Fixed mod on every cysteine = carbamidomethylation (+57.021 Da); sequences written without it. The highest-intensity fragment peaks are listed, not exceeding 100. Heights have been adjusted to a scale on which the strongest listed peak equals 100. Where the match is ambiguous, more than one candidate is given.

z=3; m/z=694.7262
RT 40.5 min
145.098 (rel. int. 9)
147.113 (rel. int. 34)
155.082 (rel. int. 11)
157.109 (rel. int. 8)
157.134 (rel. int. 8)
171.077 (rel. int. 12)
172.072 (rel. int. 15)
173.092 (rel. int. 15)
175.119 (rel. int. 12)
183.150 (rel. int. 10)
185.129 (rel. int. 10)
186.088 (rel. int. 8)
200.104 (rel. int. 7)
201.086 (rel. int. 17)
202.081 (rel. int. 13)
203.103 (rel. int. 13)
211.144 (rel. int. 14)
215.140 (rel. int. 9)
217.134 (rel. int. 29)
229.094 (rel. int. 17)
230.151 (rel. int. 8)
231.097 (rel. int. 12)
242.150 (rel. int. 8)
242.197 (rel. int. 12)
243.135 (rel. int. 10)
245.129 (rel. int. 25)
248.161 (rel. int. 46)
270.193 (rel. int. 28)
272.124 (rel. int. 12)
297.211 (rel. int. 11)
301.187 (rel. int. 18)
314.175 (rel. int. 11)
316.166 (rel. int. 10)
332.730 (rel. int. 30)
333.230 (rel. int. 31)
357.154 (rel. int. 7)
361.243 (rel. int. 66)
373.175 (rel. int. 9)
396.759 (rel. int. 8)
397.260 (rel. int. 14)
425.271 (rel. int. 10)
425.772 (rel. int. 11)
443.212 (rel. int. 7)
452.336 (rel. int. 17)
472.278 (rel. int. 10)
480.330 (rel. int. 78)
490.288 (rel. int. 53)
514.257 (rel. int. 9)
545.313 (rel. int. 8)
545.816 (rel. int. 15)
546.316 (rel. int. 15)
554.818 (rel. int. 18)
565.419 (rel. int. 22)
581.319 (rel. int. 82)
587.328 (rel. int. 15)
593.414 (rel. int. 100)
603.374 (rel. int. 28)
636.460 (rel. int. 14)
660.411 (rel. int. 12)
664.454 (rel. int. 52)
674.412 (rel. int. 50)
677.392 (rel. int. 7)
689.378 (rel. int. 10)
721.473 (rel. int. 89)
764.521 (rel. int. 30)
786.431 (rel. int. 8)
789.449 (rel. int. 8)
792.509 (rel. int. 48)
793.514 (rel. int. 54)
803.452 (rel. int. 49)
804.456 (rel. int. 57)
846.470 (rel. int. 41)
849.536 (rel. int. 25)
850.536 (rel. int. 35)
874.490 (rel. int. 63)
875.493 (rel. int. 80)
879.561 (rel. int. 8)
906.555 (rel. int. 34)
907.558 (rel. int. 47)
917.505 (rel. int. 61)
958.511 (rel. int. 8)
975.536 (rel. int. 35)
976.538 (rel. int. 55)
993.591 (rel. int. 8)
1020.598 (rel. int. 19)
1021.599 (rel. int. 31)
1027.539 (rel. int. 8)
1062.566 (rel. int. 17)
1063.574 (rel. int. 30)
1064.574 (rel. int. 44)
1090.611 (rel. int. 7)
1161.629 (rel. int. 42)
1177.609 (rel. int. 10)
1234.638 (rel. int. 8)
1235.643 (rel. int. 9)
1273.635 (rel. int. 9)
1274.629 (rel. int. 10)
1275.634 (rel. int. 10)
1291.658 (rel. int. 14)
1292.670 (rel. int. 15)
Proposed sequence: RIPIIAGAGGNSTAEAIELTK 0.99
Molecular formula: C90H156N26O30
Calculated monoisotopic mass: 2081.1481 Da
Cleavages seen: 18 of 20
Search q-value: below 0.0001
Neutral mass: 2081.157 Da
Residues the ladder does not order: R1-I2, P3-I4
Annotation: {"147.113": "y1", "248.161": "y2", "361.243": "y3", "490.288": "y4", "603.374": "y5", "674.412": "y6", "803.452": "y7", "874.490": "y8", "975.536": "y9", "1062.566": "y10", "270.193": "b2", "480.330": "b4", "593.414": "b5", "297.211": "b5²⁺", "664.454": "b6", "332.730": "b6²⁺", "721.473": "b7", "792.509": "b8", "396.759": "b8²⁺", "849.536": "b9", "425.271": "b9²⁺", "906.555": "b10", "1020.598": "b11", "230.151": "y2-H2O", "472.278": "y4-H2O", "786.431": "y7-NH3", "958.511": "y9-NH3", "1273.635": "y13-NH3", "175.119": "b3-H2O²⁺", "1090.611": "b12-NH3", "545.313": "b12-H2O²⁺", "242.197": "a2", "452.336": "a4", "565.419": "a5", "636.460": "a6", "145.098": "int(TA-CO)", "155.082": "int(TA-H2O)", "157.134": "int(IA-CO)", "172.072": "int(GN)", "173.092": "int(TA)", "183.150": "int(IP-CO)", "185.129": "int(IA)", "186.088": "int(GAG)", "200.104": "int(AGA)", "201.086": "int(AE)", "202.081": "int(NS)", "211.144": "int(IP)", "215.140": "int(LT)", "229.094": "int(GGN)", "242.150": "int(IAG)", "243.135": "int(IE)", "272.124": "int(AEA)", "373.175": "int(TAEA)", "443.212": "int(EAIE)", "1274.629": "y13-NH3 M+1", "1275.634": "y13-NH3 M+2"}

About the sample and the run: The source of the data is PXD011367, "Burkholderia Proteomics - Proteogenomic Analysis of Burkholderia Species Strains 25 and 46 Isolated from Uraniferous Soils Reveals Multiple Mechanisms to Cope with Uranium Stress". The sample was prepared from Burkholderia sp. H5.7(2011). Cleaved with trypsin. Acquisition instrument: Q Exactive.